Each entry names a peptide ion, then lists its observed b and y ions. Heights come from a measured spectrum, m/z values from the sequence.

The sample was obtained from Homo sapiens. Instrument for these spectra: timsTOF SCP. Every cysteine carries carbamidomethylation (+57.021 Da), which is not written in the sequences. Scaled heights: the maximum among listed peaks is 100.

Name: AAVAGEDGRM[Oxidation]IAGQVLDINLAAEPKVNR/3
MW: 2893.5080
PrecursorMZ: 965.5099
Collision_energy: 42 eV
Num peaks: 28
242.150 24 b3
289.162 36 y2
307.193 87 y5++
313.187 84 b4
370.208 70 b5
442.751 72 y8++
499.251 45 b6
516.325 36 y4
556.315 61 y10++
613.378 73 y5
672.322 55 b14++
721.856 100 b15++
742.421 23 y6
776.446 47 y14++
778.398 38 b16++
813.458 50 y7
827.401 19 b9
835.912 45 b17++
884.495 55 y8
892.454 35 b18++
904.505 60 y17++
949.475 21 b19++
974.436 27 b10
997.579 36 y9
1087.520 34 b11
1111.622 9 y10
1112.615 20 y20++
1158.557 37 b12

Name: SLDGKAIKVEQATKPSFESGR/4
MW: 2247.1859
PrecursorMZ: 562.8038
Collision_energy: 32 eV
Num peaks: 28
316.150 25 b3
319.172 33 y3
390.188 44 y7++
407.245 34 b8++
448.215 43 y4
454.235 32 y8++
501.267 43 b5
504.759 59 y9++
521.301 42 b10++
540.278 29 y10++
572.304 28 b6
585.330 23 b11++
595.283 10 y5
604.307 40 y11++
668.828 59 y12++
682.315 81 y6
685.388 27 b7
718.362 30 y13++
735.420 40 b14++
779.368 100 y7
782.410 31 y14++
813.483 39 b8
874.471 53 y16++
907.463 29 y8
912.551 20 b9
965.518 26 b18++
1008.511 15 y9
1041.594 15 b10

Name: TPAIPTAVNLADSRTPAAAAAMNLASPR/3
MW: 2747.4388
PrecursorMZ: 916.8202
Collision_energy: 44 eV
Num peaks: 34
199.108 11 b2
270.145 96 b3
272.166 3 y5++
272.172 14 y2
359.204 5 y3
383.229 100 b4
430.241 14 y4
480.282 15 b5
543.325 5 y5
581.329 4 b6
620.827 14 y13++
652.366 4 b7
657.368 22 y6
749.401 11 y15++
751.435 9 b8
788.408 10 y7
792.917 33 y16++
850.431 13 y17++
859.445 14 y8
865.478 7 b9
885.949 11 y18++
930.483 11 y9
942.491 15 y19++
978.562 6 b10
999.513 7 y20++
1001.520 5 y10
1049.047 5 y21++
1049.599 13 b11
1072.557 5 y11
1084.566 4 y22++
1135.089 11 y23++
1183.616 35 y24++
1240.647 17 y13
1341.694 6 y14

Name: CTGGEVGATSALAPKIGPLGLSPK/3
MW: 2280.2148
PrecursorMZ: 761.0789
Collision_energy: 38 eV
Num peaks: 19
251.155 38 y5++
319.107 56 b3
331.198 54 y3
444.282 56 y4
501.303 41 y5
505.171 96 b5
553.850 86 y11++
604.240 64 b6
645.911 28 y13++
661.261 90 b7
681.429 100 y14++
768.461 28 y8
839.499 95 y18++
881.545 26 y9
889.033 94 y19++
1106.693 56 y11
1177.730 65 y12
1361.851 28 y14
1549.931 64 y16

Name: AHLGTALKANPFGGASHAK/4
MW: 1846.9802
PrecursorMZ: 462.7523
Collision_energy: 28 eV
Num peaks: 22
209.103 74 b2
285.653 42 y6++
322.187 39 b3
355.209 36 y3
379.209 32 b4
396.740 70 b8++
432.259 49 b9++
436.225 25 y9++
442.241 26 y4
480.257 40 b5
489.280 66 b10++
513.278 30 y5
551.294 100 b6
570.299 48 y6
592.812 52 y12++
627.321 61 y7
664.378 88 b7
735.397 21 y15++
774.389 21 y8
863.510 12 b9
1056.522 5 y11
1184.617 19 y12

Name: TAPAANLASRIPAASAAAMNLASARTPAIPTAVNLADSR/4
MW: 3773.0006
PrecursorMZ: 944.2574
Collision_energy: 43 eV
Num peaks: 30
262.151 82 y2
270.145 83 b3
341.182 62 b4
377.178 29 y3
412.219 44 b5
423.227 73 y8++
448.215 44 y4
522.278 100 y10++
526.262 49 b6
639.346 42 b7
675.342 71 y6
696.883 76 b15++
710.383 40 b8
732.402 67 b16++
767.920 28 b17++
774.410 64 y7
791.439 70 y15++
797.415 60 b9
803.439 61 b18++
845.448 51 y8
870.474 54 y17++
946.495 66 y9
953.516 43 b10
962.534 78 y19++
1019.556 63 y20++
1043.548 51 y10
1066.600 33 b11
1085.076 66 y21++
1120.594 70 y22++
1156.113 48 y23++

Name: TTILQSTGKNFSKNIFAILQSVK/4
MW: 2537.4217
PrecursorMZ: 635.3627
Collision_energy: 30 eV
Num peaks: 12
246.181 74 y2
316.187 55 b3
333.213 49 y3
453.276 39 y8++
461.272 48 y4
574.356 52 y5
644.361 67 b6
687.440 30 y6
758.477 21 y7
905.545 41 y8
926.502 100 b17++
991.557 79 y18++

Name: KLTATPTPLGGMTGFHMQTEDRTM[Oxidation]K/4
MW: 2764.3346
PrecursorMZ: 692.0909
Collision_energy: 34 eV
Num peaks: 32
306.689 28 b6++
343.234 19 b3
357.213 22 b7++
395.196 20 y3
405.740 49 b8++
414.271 17 b4
462.282 20 b9++
490.792 26 b10++
515.319 100 b5
519.303 29 b11++
551.297 18 y4
578.260 19 y9++
612.372 4 b6
646.790 21 y10++
666.324 9 y5
713.419 80 b7
720.324 20 y11++
748.835 18 y12++
795.367 9 y6
799.359 19 y13++
864.879 17 y14++
871.442 8 b17++
893.389 22 y15++
896.414 15 y7
921.900 41 y16++
923.556 10 b9
978.442 14 y17++
985.995 25 b19++
1026.969 23 y18++
1155.513 10 y9
1168.639 9 b12
1176.543 6 y21++

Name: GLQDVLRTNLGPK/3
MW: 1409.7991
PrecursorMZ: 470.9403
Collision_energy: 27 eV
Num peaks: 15
244.166 34 y2
301.187 41 y3
414.198 80 b4
414.271 51 y4
442.253 39 b8++
499.311 43 y9++
528.314 48 y5
556.825 81 y10++
584.328 48 b11++
620.854 100 y11++
626.351 49 b6
629.362 47 y6
785.463 8 y7
898.547 16 y8
997.543 40 b9

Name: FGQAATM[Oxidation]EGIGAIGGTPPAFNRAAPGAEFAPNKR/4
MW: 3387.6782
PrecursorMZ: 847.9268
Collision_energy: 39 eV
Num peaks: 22
303.214 47 y2
333.156 10 b3
404.193 50 b4
475.230 9 b5
514.310 37 y4
585.347 56 y5
723.313 66 b7
732.415 100 y6
823.432 50 y15++
858.950 37 y16++
861.458 9 y7
907.476 33 y17++
909.377 34 b9
956.003 39 y18++
989.516 50 y9
1022.461 18 b10
1063.548 24 y21++
1079.483 38 b11
1086.569 18 y10
1116.547 17 b23++
1120.090 16 y22++
1155.609 26 y23++

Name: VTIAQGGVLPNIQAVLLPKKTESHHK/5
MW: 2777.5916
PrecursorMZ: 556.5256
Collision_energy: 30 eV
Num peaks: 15
284.172 32 y2
314.207 83 b3
319.156 67 y5++
508.263 60 y4
546.301 88 y9++
602.844 80 y10++
627.346 39 b7
637.305 67 y5
659.385 100 y11++
726.414 37 b8
738.353 26 y6
744.438 65 y13++
808.468 67 y14++
1091.596 45 y9
1204.680 22 y10

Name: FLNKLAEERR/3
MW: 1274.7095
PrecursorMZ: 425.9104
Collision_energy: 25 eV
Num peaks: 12
230.635 22 y3++
331.220 16 y2
387.217 20 y6++
451.264 14 y7++
460.263 12 y3
508.286 100 y8++
564.828 13 y9++
589.305 10 y4
660.342 12 y5
773.426 4 y6
901.521 7 y7
945.504 6 b8

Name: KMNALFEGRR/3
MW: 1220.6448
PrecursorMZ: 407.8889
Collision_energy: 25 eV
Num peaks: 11
388.242 35 y3
389.222 37 y6++
424.741 62 y7++
445.223 41 b4
481.762 100 y8++
517.284 40 y4
524.274 25 b9++
547.282 99 y9++
664.353 28 y5
777.437 33 y6
848.474 12 y7